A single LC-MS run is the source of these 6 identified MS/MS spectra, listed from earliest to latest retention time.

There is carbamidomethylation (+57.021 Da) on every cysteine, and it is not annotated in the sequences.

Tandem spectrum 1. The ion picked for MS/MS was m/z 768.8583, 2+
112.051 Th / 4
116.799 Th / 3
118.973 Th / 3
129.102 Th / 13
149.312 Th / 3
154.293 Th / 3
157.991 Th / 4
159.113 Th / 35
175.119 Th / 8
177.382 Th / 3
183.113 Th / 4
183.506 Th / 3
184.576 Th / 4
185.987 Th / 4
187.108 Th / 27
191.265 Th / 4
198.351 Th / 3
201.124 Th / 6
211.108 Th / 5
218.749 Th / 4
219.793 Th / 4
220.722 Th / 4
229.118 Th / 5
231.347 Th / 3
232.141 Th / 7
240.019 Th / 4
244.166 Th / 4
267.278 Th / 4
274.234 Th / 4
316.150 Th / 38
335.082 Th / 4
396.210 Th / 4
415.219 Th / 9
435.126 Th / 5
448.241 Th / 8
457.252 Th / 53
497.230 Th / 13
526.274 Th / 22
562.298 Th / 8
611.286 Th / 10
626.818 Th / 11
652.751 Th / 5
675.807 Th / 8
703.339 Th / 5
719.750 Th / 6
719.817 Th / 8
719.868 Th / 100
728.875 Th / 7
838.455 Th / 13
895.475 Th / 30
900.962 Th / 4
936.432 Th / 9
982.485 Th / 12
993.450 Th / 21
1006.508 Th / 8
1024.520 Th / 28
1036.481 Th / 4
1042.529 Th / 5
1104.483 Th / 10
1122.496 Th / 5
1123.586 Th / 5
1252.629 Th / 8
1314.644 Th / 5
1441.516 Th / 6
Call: SVEVEGPSKS(ph)PQGR
ID confidence: near certain
Alternative assignments: none close
Formula: C60H102N19O26P; Mass error: +2.6 ppm; Explained intensity: 76%
Ions assigned:
112.051 Th / 4 = ?
116.799 Th / 3 = ?
118.973 Th / 3 = ?
129.102 Th / 13 = ?
149.312 Th / 3 = ?
154.293 Th / 3 = ?
157.991 Th / 4 = ?
159.113 Th / 35 = a2
175.119 Th / 8 = y1
177.382 Th / 3 = ?
183.113 Th / 4 = ?
183.506 Th / 3 = ?
184.576 Th / 4 = ?
185.987 Th / 4 = ?
187.108 Th / 27 = b2
191.265 Th / 4 = ?
198.351 Th / 3 = ?
201.124 Th / 6 = internal VE-CO
211.108 Th / 5 = internal VE-H2O
218.749 Th / 4 = ?
219.793 Th / 4 = ?
220.722 Th / 4 = ?
229.118 Th / 5 = internal VE
231.347 Th / 3 = ?
232.141 Th / 7 = y2
240.019 Th / 4 = ?
244.166 Th / 4 = ?
267.278 Th / 4 = ?
274.234 Th / 4 = ?
316.150 Th / 38 = b3
335.082 Th / 4 = ?
396.210 Th / 4 = ?
415.219 Th / 9 = b4
435.126 Th / 5 = ?
448.241 Th / 8 = y9-H3PO4++
457.252 Th / 53 = y4
497.230 Th / 13 = y9++
526.274 Th / 22 = y5-H3PO4
562.298 Th / 8 = y11-H3PO4++
611.286 Th / 10 = y11++
626.818 Th / 11 = y12-H3PO4++
652.751 Th / 5 = ?
675.807 Th / 8 = y12++
703.339 Th / 5 = ?
719.750 Th / 6 = ?
719.817 Th / 8 = ?
719.868 Th / 100 = parent-H3PO4++
728.875 Th / 7 = ?
838.455 Th / 13 = y8-H3PO4
895.475 Th / 30 = y9-H3PO4
900.962 Th / 4 = ?
936.432 Th / 9 = y8
982.485 Th / 12 = b10-H3PO4
993.450 Th / 21 = y9
1006.508 Th / 8 = ?
1024.520 Th / 28 = y10-H3PO4
1036.481 Th / 4 = ?
1042.529 Th / 5 = ?
1104.483 Th / 10 = y10-H2O
1122.496 Th / 5 = y10
1123.586 Th / 5 = y11-H3PO4
1252.629 Th / 8 = y12-H3PO4
1314.644 Th / 5 = ?
1441.516 Th / 6 = ?

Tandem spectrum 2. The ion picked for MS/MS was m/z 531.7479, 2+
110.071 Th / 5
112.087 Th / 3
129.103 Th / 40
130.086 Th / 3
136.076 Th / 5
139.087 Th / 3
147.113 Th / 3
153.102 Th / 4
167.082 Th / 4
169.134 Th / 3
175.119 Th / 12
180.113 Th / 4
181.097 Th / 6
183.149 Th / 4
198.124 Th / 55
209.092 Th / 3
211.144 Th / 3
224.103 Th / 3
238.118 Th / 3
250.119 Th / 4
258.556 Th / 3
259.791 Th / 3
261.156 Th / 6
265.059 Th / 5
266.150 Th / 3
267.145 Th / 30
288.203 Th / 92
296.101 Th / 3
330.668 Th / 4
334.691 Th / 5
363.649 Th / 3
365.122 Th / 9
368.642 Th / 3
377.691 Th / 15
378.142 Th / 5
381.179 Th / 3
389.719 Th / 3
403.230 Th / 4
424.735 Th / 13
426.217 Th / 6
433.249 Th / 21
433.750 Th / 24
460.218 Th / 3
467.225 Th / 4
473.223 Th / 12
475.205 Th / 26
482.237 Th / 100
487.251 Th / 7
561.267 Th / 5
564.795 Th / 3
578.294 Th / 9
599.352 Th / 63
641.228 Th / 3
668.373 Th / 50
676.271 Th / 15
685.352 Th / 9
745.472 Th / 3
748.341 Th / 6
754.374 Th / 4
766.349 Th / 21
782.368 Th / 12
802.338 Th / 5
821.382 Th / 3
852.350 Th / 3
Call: LPS(ph)PTPENK
ID confidence: very likely
Alternative assignments: none close
Formula: C43H72N11O18P; Mass error: +1.7 ppm; Explained intensity: 17%
Ions assigned:
110.071 Th / 5 = ?
112.087 Th / 3 = ?
129.103 Th / 40 = y1-H2O
130.086 Th / 3 = y1-NH3
136.076 Th / 5 = ?
139.087 Th / 3 = ?
147.113 Th / 3 = y1
153.102 Th / 4 = ?
167.082 Th / 4 = ?
169.134 Th / 3 = ?
175.119 Th / 12 = ?
180.113 Th / 4 = ?
181.097 Th / 6 = ?
183.149 Th / 4 = a2
198.124 Th / 55 = ?
209.092 Th / 3 = ?
211.144 Th / 3 = b2
224.103 Th / 3 = ?
238.118 Th / 3 = ?
250.119 Th / 4 = ?
258.556 Th / 3 = ?
259.791 Th / 3 = ?
261.156 Th / 6 = y2
265.059 Th / 5 = ?
266.150 Th / 3 = ?
267.145 Th / 30 = ?
288.203 Th / 92 = ?
296.101 Th / 3 = ?
330.668 Th / 4 = ?
334.691 Th / 5 = ?
363.649 Th / 3 = ?
365.122 Th / 9 = ?
368.642 Th / 3 = ?
377.691 Th / 15 = y7-H3PO4++
378.142 Th / 5 = b3
381.179 Th / 3 = ?
389.719 Th / 3 = ?
403.230 Th / 4 = ?
424.735 Th / 13 = ?
426.217 Th / 6 = y8-H3PO4++
433.249 Th / 21 = ?
433.750 Th / 24 = ?
460.218 Th / 3 = ?
467.225 Th / 4 = ?
473.223 Th / 12 = ?
475.205 Th / 26 = y8++
482.237 Th / 100 = ?
487.251 Th / 7 = y4
561.267 Th / 5 = ?
564.795 Th / 3 = ?
578.294 Th / 9 = ?
599.352 Th / 63 = ?
641.228 Th / 3 = ?
668.373 Th / 50 = ?
676.271 Th / 15 = ?
685.352 Th / 9 = y6
745.472 Th / 3 = ?
748.341 Th / 6 = ?
754.374 Th / 4 = y7-H3PO4
766.349 Th / 21 = ?
782.368 Th / 12 = ?
802.338 Th / 5 = b7
821.382 Th / 3 = ?
852.350 Th / 3 = y7

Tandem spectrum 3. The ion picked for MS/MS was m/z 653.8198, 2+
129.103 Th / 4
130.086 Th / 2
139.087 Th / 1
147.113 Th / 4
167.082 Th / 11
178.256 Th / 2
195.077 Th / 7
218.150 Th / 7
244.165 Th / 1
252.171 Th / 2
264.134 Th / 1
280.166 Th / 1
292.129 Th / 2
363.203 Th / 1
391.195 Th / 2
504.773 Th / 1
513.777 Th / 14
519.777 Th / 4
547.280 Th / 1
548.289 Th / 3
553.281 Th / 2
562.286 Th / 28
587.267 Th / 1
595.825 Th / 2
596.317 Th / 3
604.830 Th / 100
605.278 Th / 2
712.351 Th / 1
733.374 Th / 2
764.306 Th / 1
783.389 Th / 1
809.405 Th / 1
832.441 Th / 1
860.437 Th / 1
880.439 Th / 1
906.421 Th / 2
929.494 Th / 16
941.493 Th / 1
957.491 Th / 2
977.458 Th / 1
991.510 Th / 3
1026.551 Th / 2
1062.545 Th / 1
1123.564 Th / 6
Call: IS(ph)PPVKEEEAK
ID confidence: near certain
Alternative assignments: none close
Formula: C54H92N13O22P; Mass error: +2.5 ppm; Explained intensity: 66%
Ions assigned:
129.103 Th / 4 = y1-H2O
130.086 Th / 2 = y1-NH3
139.087 Th / 1 = ?
147.113 Th / 4 = y1
167.082 Th / 11 = ?
178.256 Th / 2 = ?
195.077 Th / 7 = ?
218.150 Th / 7 = y2
244.165 Th / 1 = ?
252.171 Th / 2 = ?
264.134 Th / 1 = ?
280.166 Th / 1 = b3-H3PO4
292.129 Th / 2 = ?
363.203 Th / 1 = ?
391.195 Th / 2 = ?
504.773 Th / 1 = y9-H2O++
513.777 Th / 14 = y9++
519.777 Th / 4 = ?
547.280 Th / 1 = ?
548.289 Th / 3 = y10-H3PO4++
553.281 Th / 2 = ?
562.286 Th / 28 = ?
587.267 Th / 1 = y5-H2O
595.825 Th / 2 = ?
596.317 Th / 3 = ?
604.830 Th / 100 = parent-H3PO4++
605.278 Th / 2 = y5
712.351 Th / 1 = internal PVKEEE
733.374 Th / 2 = y6
764.306 Th / 1 = ?
783.389 Th / 1 = ?
809.405 Th / 1 = ?
832.441 Th / 1 = y7
860.437 Th / 1 = ?
880.439 Th / 1 = ?
906.421 Th / 2 = ?
929.494 Th / 16 = y8
941.493 Th / 1 = ?
957.491 Th / 2 = ?
977.458 Th / 1 = ?
991.510 Th / 3 = b9-H3PO4
1026.551 Th / 2 = y9
1062.545 Th / 1 = b10-H3PO4
1123.564 Th / 6 = ?

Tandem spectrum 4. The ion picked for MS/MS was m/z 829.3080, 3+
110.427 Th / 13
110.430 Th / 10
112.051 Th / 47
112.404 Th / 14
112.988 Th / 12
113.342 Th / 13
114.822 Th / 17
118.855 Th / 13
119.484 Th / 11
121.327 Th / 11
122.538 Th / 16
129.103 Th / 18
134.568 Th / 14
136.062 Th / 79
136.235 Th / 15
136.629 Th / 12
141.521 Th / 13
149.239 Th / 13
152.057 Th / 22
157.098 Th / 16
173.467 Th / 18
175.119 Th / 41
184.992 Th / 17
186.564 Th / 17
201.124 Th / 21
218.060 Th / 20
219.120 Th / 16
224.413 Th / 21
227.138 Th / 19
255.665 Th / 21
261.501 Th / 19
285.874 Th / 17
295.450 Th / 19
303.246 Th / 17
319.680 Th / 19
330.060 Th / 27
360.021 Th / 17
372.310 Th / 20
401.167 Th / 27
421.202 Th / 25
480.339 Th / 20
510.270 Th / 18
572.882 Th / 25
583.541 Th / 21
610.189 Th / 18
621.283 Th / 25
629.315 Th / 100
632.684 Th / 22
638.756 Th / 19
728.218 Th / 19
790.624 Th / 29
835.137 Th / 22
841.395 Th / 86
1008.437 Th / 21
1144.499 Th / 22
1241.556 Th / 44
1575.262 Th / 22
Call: GCNS(ph)DDNLCEPSSEPDGPYHR
ID confidence: very likely
Alternative assignments: none close
Formula: C95H141N30O43PS2; Mass error: +3.0 ppm; Explained intensity: 29%
Ions assigned:
110.427 Th / 13 = ?
110.430 Th / 10 = ?
112.051 Th / 47 = ?
112.404 Th / 14 = ?
112.988 Th / 12 = ?
113.342 Th / 13 = ?
114.822 Th / 17 = ?
118.855 Th / 13 = ?
119.484 Th / 11 = ?
121.327 Th / 11 = ?
122.538 Th / 16 = ?
129.103 Th / 18 = ?
134.568 Th / 14 = ?
136.062 Th / 79 = ?
136.235 Th / 15 = ?
136.629 Th / 12 = ?
141.521 Th / 13 = ?
149.239 Th / 13 = ?
152.057 Th / 22 = ?
157.098 Th / 16 = ?
173.467 Th / 18 = ?
175.119 Th / 41 = y1
184.992 Th / 17 = ?
186.564 Th / 17 = ?
201.124 Th / 21 = ?
218.060 Th / 20 = b2
219.120 Th / 16 = ?
224.413 Th / 21 = ?
227.138 Th / 19 = ?
255.665 Th / 21 = ?
261.501 Th / 19 = ?
285.874 Th / 17 = ?
295.450 Th / 19 = ?
303.246 Th / 17 = ?
319.680 Th / 19 = ?
330.060 Th / 27 = ?
360.021 Th / 17 = ?
372.310 Th / 20 = ?
401.167 Th / 27 = internal EPSS
421.202 Th / 25 = y7++
480.339 Th / 20 = ?
510.270 Th / 18 = ?
572.882 Th / 25 = ?
583.541 Th / 21 = ?
610.189 Th / 18 = ?
621.283 Th / 25 = y11++
629.315 Th / 100 = y5
632.684 Th / 22 = ?
638.756 Th / 19 = ?
728.218 Th / 19 = ?
790.624 Th / 29 = ?
835.137 Th / 22 = ?
841.395 Th / 86 = y7
1008.437 Th / 21 = ?
1144.499 Th / 22 = y10
1241.556 Th / 44 = y11
1575.262 Th / 22 = ?

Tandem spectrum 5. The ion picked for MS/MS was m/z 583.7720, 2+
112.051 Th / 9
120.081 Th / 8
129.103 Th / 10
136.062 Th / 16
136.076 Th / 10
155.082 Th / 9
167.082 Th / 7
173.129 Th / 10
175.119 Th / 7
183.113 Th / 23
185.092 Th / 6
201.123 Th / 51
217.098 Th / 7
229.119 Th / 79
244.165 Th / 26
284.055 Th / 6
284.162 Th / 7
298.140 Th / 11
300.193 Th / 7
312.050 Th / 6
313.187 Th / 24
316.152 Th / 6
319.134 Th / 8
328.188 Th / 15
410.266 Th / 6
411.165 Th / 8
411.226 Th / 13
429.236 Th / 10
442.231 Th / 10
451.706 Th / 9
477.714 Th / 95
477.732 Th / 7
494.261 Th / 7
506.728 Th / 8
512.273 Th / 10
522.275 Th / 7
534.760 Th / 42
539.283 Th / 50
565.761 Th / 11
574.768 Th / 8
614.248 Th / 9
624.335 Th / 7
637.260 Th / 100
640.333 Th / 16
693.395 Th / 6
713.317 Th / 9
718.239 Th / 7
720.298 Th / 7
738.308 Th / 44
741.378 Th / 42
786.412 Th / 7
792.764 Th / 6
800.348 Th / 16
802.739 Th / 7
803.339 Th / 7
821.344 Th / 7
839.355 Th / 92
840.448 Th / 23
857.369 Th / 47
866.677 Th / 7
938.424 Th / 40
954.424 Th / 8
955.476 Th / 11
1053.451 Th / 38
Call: LDVTTPES(ph)PK
ID confidence: near certain
Alternative assignments: none close
Formula: C47H80N11O21P; Mass error: +2.3 ppm; Explained intensity: 62%
Ions assigned:
112.051 Th / 9 = ?
120.081 Th / 8 = ?
129.103 Th / 10 = y1-H2O
136.062 Th / 16 = ?
136.076 Th / 10 = ?
155.082 Th / 9 = ?
167.082 Th / 7 = ?
173.129 Th / 10 = ?
175.119 Th / 7 = ?
183.113 Th / 23 = ?
185.092 Th / 6 = ?
201.123 Th / 51 = a2
217.098 Th / 7 = ?
229.119 Th / 79 = b2
244.165 Th / 26 = y2
284.055 Th / 6 = ?
284.162 Th / 7 = ?
298.140 Th / 11 = internal DVT-H2O
300.193 Th / 7 = a3
312.050 Th / 6 = ?
313.187 Th / 24 = y3-H3PO4
316.152 Th / 6 = internal DVT
319.134 Th / 8 = y5++
328.188 Th / 15 = b3
410.266 Th / 6 = ?
411.165 Th / 8 = y3
411.226 Th / 13 = b4-H2O
429.236 Th / 10 = b4
442.231 Th / 10 = y4-H3PO4
451.706 Th / 9 = ?
477.714 Th / 95 = ?
477.732 Th / 7 = ?
494.261 Th / 7 = ?
506.728 Th / 8 = ?
512.273 Th / 10 = b5-H2O
522.275 Th / 7 = ?
534.760 Th / 42 = ?
539.283 Th / 50 = y5-H3PO4
565.761 Th / 11 = ?
574.768 Th / 8 = parent-H2O++
614.248 Th / 9 = ?
624.335 Th / 7 = ?
637.260 Th / 100 = y5
640.333 Th / 16 = y6-H3PO4
693.395 Th / 6 = ?
713.317 Th / 9 = ?
718.239 Th / 7 = ?
720.298 Th / 7 = y6-H2O
738.308 Th / 44 = y6
741.378 Th / 42 = y7-H3PO4
786.412 Th / 7 = ?
792.764 Th / 6 = ?
800.348 Th / 16 = ?
802.739 Th / 7 = ?
803.339 Th / 7 = ?
821.344 Th / 7 = y7-H2O
839.355 Th / 92 = y7
840.448 Th / 23 = y8-H3PO4
857.369 Th / 47 = ?
866.677 Th / 7 = ?
938.424 Th / 40 = y8
954.424 Th / 8 = ?
955.476 Th / 11 = y9-H3PO4
1053.451 Th / 38 = y9

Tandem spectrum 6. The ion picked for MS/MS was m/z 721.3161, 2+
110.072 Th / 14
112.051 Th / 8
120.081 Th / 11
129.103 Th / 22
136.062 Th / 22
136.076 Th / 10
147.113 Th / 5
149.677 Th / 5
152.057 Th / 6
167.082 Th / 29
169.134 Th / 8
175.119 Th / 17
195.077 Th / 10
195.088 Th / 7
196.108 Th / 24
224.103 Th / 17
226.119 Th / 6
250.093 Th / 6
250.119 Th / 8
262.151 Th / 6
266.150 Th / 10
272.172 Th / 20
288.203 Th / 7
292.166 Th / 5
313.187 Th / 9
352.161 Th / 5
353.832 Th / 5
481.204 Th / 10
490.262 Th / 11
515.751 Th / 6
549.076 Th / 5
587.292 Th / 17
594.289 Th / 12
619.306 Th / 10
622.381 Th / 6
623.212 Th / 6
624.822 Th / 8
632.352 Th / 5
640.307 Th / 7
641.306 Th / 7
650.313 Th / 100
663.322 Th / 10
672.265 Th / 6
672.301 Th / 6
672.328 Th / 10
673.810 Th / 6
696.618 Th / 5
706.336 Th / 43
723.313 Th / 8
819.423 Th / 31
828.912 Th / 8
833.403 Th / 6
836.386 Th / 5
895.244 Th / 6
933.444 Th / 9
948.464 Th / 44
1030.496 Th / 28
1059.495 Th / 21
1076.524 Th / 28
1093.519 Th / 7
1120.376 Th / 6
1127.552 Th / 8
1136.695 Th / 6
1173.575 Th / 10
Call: TS(ph)PQELSEEVSR
ID confidence: very likely
Alternative assignments: T(ph)SPQELSEEVSR (long shot)
Formula: C55H93N16O27P; Mass error: +3.0 ppm; Explained intensity: 31%
Ions assigned for the leading candidate:
110.072 Th / 14 = ?
112.051 Th / 8 = ?
120.081 Th / 11 = ?
129.103 Th / 22 = ?
136.062 Th / 22 = ?
136.076 Th / 10 = ?
147.113 Th / 5 = ?
149.677 Th / 5 = ?
152.057 Th / 6 = ?
167.082 Th / 29 = ?
169.134 Th / 8 = ?
175.119 Th / 17 = y1
195.077 Th / 10 = ?
195.088 Th / 7 = ?
196.108 Th / 24 = ?
224.103 Th / 17 = ?
226.119 Th / 6 = ?
250.093 Th / 6 = ?
250.119 Th / 8 = ?
262.151 Th / 6 = y2
266.150 Th / 10 = ?
272.172 Th / 20 = ?
288.203 Th / 7 = ?
292.166 Th / 5 = ?
313.187 Th / 9 = ?
352.161 Th / 5 = ?
353.832 Th / 5 = ?
481.204 Th / 10 = ?
490.262 Th / 11 = y4
515.751 Th / 6 = ?
549.076 Th / 5 = ?
587.292 Th / 17 = y10++
594.289 Th / 12 = ?
619.306 Th / 10 = y5
622.381 Th / 6 = ?
623.212 Th / 6 = b5
624.822 Th / 8 = ?
632.352 Th / 5 = ?
640.307 Th / 7 = ?
641.306 Th / 7 = ?
650.313 Th / 100 = ?
663.322 Th / 10 = ?
672.265 Th / 6 = ?
672.301 Th / 6 = ?
672.328 Th / 10 = parent-H3PO4++
673.810 Th / 6 = ?
696.618 Th / 5 = ?
706.336 Th / 43 = y6
723.313 Th / 8 = ?
819.423 Th / 31 = y7
828.912 Th / 8 = ?
833.403 Th / 6 = ?
836.386 Th / 5 = ?
895.244 Th / 6 = ?
933.444 Th / 9 = ?
948.464 Th / 44 = y8
1030.496 Th / 28 = ?
1059.495 Th / 21 = y9-NH3
1076.524 Th / 28 = y9
1093.519 Th / 7 = ?
1120.376 Th / 6 = ?
1127.552 Th / 8 = ?
1136.695 Th / 6 = ?
1173.575 Th / 10 = y10

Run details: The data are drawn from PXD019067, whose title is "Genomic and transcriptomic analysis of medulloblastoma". The biological source of the sample is Mus musculus. The sample: material: cerebellar neural progenitor cells (primary culture); extract: phosphopeptides. The proteins were cleaved with trypsin. Instrument for these spectra: LTQ Orbitrap Elite.